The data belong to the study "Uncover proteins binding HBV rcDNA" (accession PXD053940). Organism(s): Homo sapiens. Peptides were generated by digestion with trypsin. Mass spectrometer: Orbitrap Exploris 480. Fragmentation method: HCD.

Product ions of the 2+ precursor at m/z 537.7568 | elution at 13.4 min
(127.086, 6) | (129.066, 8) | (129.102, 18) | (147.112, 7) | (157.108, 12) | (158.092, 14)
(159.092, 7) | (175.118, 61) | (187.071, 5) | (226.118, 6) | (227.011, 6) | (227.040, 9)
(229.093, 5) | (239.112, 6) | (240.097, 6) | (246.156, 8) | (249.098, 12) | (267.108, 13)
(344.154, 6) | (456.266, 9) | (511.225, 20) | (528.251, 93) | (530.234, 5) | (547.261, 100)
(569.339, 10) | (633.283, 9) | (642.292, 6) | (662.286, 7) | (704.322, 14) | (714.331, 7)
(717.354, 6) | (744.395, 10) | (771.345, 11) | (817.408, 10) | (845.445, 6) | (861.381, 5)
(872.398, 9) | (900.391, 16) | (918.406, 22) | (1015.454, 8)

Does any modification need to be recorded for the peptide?
No, nothing to report.

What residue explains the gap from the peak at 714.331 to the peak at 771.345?
A residue mass of 57.021, that of glycine (G), matches the observed gap of 57.014.

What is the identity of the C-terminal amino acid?
Arginine, i.e. R.

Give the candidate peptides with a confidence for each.
RGAAGDWGER - very high

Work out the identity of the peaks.
y1 175.118
y4 547.261
y5 662.286
y8 861.381
y9 918.406
b6 528.251
b7 714.331
b8 771.345
b9 900.391
y1-H2O 157.108
y1-NH3 158.092
y3-NH3 344.154
y4-NH3 530.234
b6-NH3 511.225
a9 872.398
internal GA 129.066
internal GE 187.071
immonium W 159.092

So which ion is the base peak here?
The m/z 547.261 peak is y4, meaning the last 4 residues (WGER), charge 1+.